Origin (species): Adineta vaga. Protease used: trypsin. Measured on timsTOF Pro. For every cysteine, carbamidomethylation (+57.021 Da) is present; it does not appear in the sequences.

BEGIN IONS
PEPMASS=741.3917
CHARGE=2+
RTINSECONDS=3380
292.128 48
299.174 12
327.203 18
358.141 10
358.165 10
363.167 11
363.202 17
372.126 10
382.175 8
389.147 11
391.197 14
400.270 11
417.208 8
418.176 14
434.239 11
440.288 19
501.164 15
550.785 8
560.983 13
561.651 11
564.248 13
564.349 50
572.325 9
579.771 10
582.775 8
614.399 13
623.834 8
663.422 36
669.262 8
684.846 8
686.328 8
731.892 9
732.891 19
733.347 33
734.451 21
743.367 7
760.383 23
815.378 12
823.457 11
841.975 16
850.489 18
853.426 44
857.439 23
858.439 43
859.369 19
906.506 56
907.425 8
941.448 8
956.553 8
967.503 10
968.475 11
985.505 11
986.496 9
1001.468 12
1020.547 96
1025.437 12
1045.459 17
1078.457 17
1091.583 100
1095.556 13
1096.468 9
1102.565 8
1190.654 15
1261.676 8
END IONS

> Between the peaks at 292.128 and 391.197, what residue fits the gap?
A residue mass of 99.068, that of valine (V), matches the observed gap of 99.069.

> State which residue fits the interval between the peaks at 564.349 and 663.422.
Observed 99.073, residue mass 99.068, matched to valine (V).

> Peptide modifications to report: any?
No modifications to list.

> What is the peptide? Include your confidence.
YGAVANGDAVLYLR (confident)

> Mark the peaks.
292.128 (b3); 299.174 (internal GAVA); 363.202 (a4); 391.197 (b4); 434.239 (y3-NH3); 564.349 (y4); 663.422 (y5); 734.451 (y6); 906.506 (y8); 1020.547 (y9); 1091.583 (y10); 1190.654 (y11); 1261.676 (y12)

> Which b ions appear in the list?
b3 and b4.

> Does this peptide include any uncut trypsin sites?
No, none.

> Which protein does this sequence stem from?
3'(2'),5'-bisphosphate nucleotidase (EDS130_LOCUS21668, A0A814RFF7, Adineta ricciae), residues 237 to 250; number of other genes with the same peptide: 1.